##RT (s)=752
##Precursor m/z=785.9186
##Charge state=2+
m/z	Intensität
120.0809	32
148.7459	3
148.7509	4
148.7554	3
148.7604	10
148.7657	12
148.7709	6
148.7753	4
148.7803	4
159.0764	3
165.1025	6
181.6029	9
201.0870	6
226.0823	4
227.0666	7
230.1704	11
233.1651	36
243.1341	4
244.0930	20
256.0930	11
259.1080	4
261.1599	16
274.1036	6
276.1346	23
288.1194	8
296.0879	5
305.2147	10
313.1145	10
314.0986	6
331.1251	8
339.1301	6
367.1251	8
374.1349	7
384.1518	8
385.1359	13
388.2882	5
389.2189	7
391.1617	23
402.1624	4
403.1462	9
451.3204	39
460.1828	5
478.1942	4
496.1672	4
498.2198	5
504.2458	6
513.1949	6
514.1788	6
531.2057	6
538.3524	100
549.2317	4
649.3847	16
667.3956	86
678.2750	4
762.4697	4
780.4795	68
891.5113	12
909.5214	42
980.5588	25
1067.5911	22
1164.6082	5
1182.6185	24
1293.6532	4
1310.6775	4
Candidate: IFQDSAELESK[TMTpro]
Probability: 0.99
PTMs: a TMTpro tag on K11
Elemental formula: C63[13C]7H112N14[15N]2O24
Calculated mass: 1569.8211 Da
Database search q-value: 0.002
Taxon: Mus musculus
Observed mass: 1569.823 Da
Fragment assignments:
ion	m/z
y2+	538.3524
y3+	667.3956
y4+	780.4795
y5+	909.5214
y1+	451.3204
a2+	233.1651
imm(F)	120.0809
y6+	980.5588
y8+	1182.6185
internal FQD	391.1617
internal FQ	276.1346
y7+	1067.5911
internal QD	244.0930
b2+	261.1599
y3-H2O+	649.3847
y5-H2O+	891.5113
internal DSA-H2O	256.0930
internal QDS-H2O	313.1145
tag ion	305.2147
internal DSAE	403.1462
internal QDS	331.1251
internal SAE	288.1194
b3+	389.2189
internal AE	201.0870
b4+	504.2458
internal DSA	274.1036
y8-H2O+	1164.6082
internal FQDS	478.1942
internal EL	243.1341
internal QDSA	402.1624
y9-NH3+	1293.6532
y9+	1310.6775
y4-H2O+	762.4697
internal SA	159.0764

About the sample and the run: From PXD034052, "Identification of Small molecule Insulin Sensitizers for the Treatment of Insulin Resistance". The sample originates from Mus musculus. The sample: multiplex: pooled TMTpro-16plex channels of mixed experimental conditions. The digesting enzyme was trypsin. Acquisition details: instrument Orbitrap Eclipse, fragmentation HCD.